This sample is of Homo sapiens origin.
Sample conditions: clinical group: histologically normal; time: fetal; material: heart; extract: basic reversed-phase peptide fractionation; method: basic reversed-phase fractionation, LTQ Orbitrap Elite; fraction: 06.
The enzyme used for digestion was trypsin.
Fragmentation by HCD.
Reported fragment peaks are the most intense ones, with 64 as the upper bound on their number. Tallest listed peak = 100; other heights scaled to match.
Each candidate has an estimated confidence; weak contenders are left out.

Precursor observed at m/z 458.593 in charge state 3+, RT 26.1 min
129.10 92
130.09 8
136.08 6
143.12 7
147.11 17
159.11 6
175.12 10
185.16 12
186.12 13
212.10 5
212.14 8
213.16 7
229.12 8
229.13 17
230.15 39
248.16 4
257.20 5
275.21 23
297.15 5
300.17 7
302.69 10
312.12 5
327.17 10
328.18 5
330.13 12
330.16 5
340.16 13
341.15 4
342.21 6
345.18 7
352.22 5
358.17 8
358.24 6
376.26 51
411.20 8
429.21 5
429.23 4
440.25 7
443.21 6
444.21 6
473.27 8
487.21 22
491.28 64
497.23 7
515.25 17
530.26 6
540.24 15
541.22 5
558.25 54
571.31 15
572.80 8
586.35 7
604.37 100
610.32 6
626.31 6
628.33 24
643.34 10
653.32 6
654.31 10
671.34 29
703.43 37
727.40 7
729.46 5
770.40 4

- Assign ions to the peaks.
    147.11 y(1)
  275.21 y(2)
  376.26 y(3)
  491.28 y(4)
  604.37 y(5)
  302.69 y(5)++
  703.43 y(6)
  352.22 y(6)++
  229.13 b(2)
  358.17 b(3)
  487.21 b(4)
  558.25 b(5)
  671.34 b(6)
  770.40 b(7)
  129.10 y(1)-H2O
  130.09 y(1)-NH3
  257.20 y(2)-H2O
  358.24 y(3)-H2O
  473.27 y(4)-H2O
  586.35 y(5)-H2O
  212.10 b(2)-NH3
  340.16 b(3)-H2O
  341.15 b(3)-NH3
  540.24 b(5)-H2O
  541.22 b(5)-NH3
  653.32 b(6)-H2O
  654.31 b(6)-NH3
  327.17 b(6)-H2O++
  530.26 a(5)
  643.34 a(6)
  185.16 internal-LV-CO
  212.14 internal-TK-H2O
  213.16 internal-LV
  229.12 internal-LD
  230.15 internal-TK
  312.12 internal-EEA-H2O
  328.18 internal-VLD
  330.13 internal-EEA
  330.16 internal-LDT
  345.18 internal-DTK
  429.23 internal-VLDT
  443.21 internal-EEAL

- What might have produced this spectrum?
    [Carbamyl]-GKEEALVLDTKK - 99%